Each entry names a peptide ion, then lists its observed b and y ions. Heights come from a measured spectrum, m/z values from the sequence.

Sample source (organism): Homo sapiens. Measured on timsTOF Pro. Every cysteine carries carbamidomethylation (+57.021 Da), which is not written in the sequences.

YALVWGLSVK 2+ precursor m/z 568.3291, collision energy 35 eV
446.297, 0.53 (y4)
503.319, 0.89 (y5)
689.398, 0.83 (y6)
788.466, 1.00 (y7)
901.551, 0.76 (y8)

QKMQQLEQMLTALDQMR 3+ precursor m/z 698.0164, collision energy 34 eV
129.084, 0.05 (b2²⁺)
388.201, 0.44 (b3)
417.711, 0.64 (y7²⁺)
434.218, 0.48 (y3)
443.726, 0.53 (b7²⁺)
474.253, 0.35 (y8²⁺)
507.755, 0.65 (b8²⁺)
516.260, 0.48 (b4)
549.245, 0.74 (y4)
573.276, 1.00 (b9²⁺)
629.818, 0.62 (b10²⁺)
644.318, 0.33 (b5)
662.329, 0.65 (y5)
680.342, 0.53 (b11²⁺)
733.366, 0.91 (y6)
757.403, 0.27 (b6)
834.414, 0.70 (y7)
886.445, 0.32 (b7)
947.498, 0.58 (y8)
1014.504, 0.28 (b8)
1078.538, 0.20 (y9)
1145.544, 0.40 (b9)
1206.597, 0.29 (y10)

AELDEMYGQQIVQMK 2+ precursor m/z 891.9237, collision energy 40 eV
505.280, 0.54 (y4)
558.241, 0.92 (b5)
618.364, 0.21 (y5)
689.281, 0.22 (b6)
746.423, 0.69 (y6)
852.344, 0.89 (b7)
874.482, 0.89 (y7)
909.366, 0.60 (b8)
931.503, 1.00 (y8)
1094.566, 0.28 (y9)
1225.607, 0.73 (y10)
1278.567, 0.62 (b11)
1354.649, 0.51 (y11)

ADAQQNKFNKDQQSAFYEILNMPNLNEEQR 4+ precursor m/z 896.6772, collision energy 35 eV
281.135, 0.04 (y4²⁺)
303.178, 0.11 (y2)
386.167, 0.02 (b4)
394.698, 0.01 (y6²⁺)
432.220, 0.08 (y3)
451.720, 0.02 (y7²⁺)
452.220, 0.04 (b8²⁺)
500.246, 0.63 (y8²⁺)
509.241, 0.02 (b9²⁺)
514.226, 0.02 (b5)
561.263, 0.08 (y4)
565.767, 0.18 (y9²⁺)
573.289, 0.03 (b10²⁺)
622.788, 0.10 (y10²⁺)
628.269, 0.02 (b6)
630.802, 0.05 (b11²⁺)
675.306, 0.17 (y5)
679.330, 0.07 (y11²⁺)
694.831, 0.02 (b12²⁺)
735.872, 0.03 (y12²⁺)
756.363, 0.02 (b7)
758.861, 0.05 (b13²⁺)
788.390, 0.15 (y6)
800.393, 0.01 (y13²⁺)
802.377, 0.04 (b14²⁺)
837.895, 0.07 (b15²⁺)
881.925, 0.02 (y14²⁺)
902.433, 0.11 (y7)
903.432, 0.06 (b8)
911.429, 0.15 (b16²⁺)
955.459, 0.01 (y15²⁺)
992.961, 0.08 (b17²⁺)
999.485, 1.00 (y8)
1017.475, 0.02 (b9)
1034.494, 0.03 (y17²⁺)
1057.482, 0.33 (b18²⁺)
1098.523, 0.01 (y18²⁺)
1114.024, 0.24 (b19²⁺)
1130.526, 0.12 (y9)
1145.570, 0.01 (b10)
1162.552, 0.03 (y19²⁺)
1170.566, 0.12 (b20²⁺)
1220.066, 0.03 (y20²⁺)
1227.588, 0.16 (b21²⁺)
1244.569, 0.12 (y10)
1260.597, 0.03 (b11)
1284.113, 0.02 (y21²⁺)
1293.108, 0.06 (b22²⁺)
1341.635, 0.01 (b23²⁺)
1357.653, 0.02 (y11)
1388.655, 0.01 (b12)
1398.656, 0.01 (b24²⁺)
1478.717, 0.01 (y24²⁺)

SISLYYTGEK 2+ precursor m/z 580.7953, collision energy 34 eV
288.155, 0.90 (b3)
434.225, 1.00 (y4)
597.288, 0.98 (y5)
760.351, 0.50 (y6)
873.435, 0.37 (y7)
960.467, 0.82 (y8)

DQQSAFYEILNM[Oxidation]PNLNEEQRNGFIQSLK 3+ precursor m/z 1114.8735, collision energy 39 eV
347.229, 0.65 (y3)
372.151, 0.12 (b3)
459.183, 0.14 (b4)
530.221, 1.00 (b5)
588.372, 0.61 (y5)
677.289, 0.88 (b6)
840.352, 0.55 (b7)
969.395, 0.48 (b8)
1082.479, 0.45 (b9)
1195.563, 0.51 (b10)
1456.641, 0.68 (b12)

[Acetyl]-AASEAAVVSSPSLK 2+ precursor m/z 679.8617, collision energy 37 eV
401.167, 0.94 (b4)
444.282, 0.48 (y4)
472.204, 0.69 (b5)
531.314, 0.38 (y5)
543.241, 0.39 (b6)
618.346, 0.72 (y6)
642.309, 0.47 (b7)
717.414, 0.72 (y7)
816.483, 0.88 (y8)
828.410, 0.45 (b9)
887.520, 0.63 (y9)
958.557, 1.00 (y10)
1087.599, 0.77 (y11)

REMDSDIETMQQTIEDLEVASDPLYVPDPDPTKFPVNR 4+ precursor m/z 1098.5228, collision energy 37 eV
479.777, 0.44 (y8²⁺)
539.229, 0.34 (b9²⁺)
604.750, 0.57 (b10²⁺)
668.779, 0.88 (b11²⁺)
691.857, 0.69 (y12²⁺)
734.277, 0.61 (b6)
783.332, 0.60 (b13²⁺)
927.991, 0.28 (y16²⁺)
961.909, 0.66 (b16²⁺)
976.404, 0.50 (b8)
985.505, 0.43 (y17²⁺)
1018.451, 0.70 (b17²⁺)
1029.021, 0.58 (y18²⁺)
1064.539, 0.93 (y19²⁺)
1077.452, 0.21 (b9)
1082.972, 0.57 (b18²⁺)
1114.073, 0.41 (y20²⁺)
1132.506, 0.43 (b19²⁺)
1178.595, 0.48 (y21²⁺)
1208.492, 0.37 (b10)
1211.541, 0.45 (b21²⁺)
1269.055, 0.74 (b22²⁺)
1357.171, 0.42 (y24²⁺)
1413.714, 0.47 (y25²⁺)
1455.655, 1.00 (b25²⁺)
1481.775, 0.47 (y13)

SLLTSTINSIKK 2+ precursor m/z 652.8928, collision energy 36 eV
275.208, 0.64 (y2)
314.207, 0.39 (b3)
415.255, 0.60 (b4)
589.367, 0.63 (y5)
702.451, 0.85 (y6)
803.499, 0.61 (y7)
830.462, 0.30 (b8)
890.531, 0.57 (y8)
991.578, 1.00 (y9)
1104.662, 0.30 (y10)

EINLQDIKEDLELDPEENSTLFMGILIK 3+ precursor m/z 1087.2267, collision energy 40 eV
373.281, 0.95 (y3)
683.376, 0.55 (y12²⁺)
720.864, 0.14 (b12²⁺)
796.424, 0.61 (y14²⁺)
821.495, 0.49 (y7)
826.430, 0.28 (b7)
834.920, 1.00 (b14²⁺)
853.937, 0.72 (y15²⁺)
883.446, 0.49 (b15²⁺)
910.479, 0.75 (y16²⁺)
934.579, 0.37 (y8)
1083.568, 0.27 (b9)
1122.659, 0.52 (y10)
1163.550, 0.65 (b20²⁺)
1236.702, 0.25 (y11)
1293.626, 0.56 (b22²⁺)
1331.680, 0.51 (y23²⁺)
1395.709, 0.06 (y24²⁺)
1591.840, 0.40 (y14)
1668.833, 0.33 (b14)

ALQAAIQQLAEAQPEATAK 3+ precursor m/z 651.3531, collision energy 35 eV
308.669, 0.71 (y6²⁺)
313.187, 0.36 (b3)
319.198, 0.36 (y3)
384.224, 0.23 (b4)
390.235, 0.51 (y4)
455.261, 0.35 (b5)
568.345, 0.50 (b6)
616.330, 0.72 (y6)
696.404, 0.32 (b7)
744.389, 1.00 (y7)
815.426, 0.69 (y8)
824.462, 0.40 (b8)
944.468, 0.54 (y9)
1008.584, 0.31 (b10)
1015.505, 0.56 (y10)
1128.589, 0.50 (y11)
1208.663, 0.36 (b12)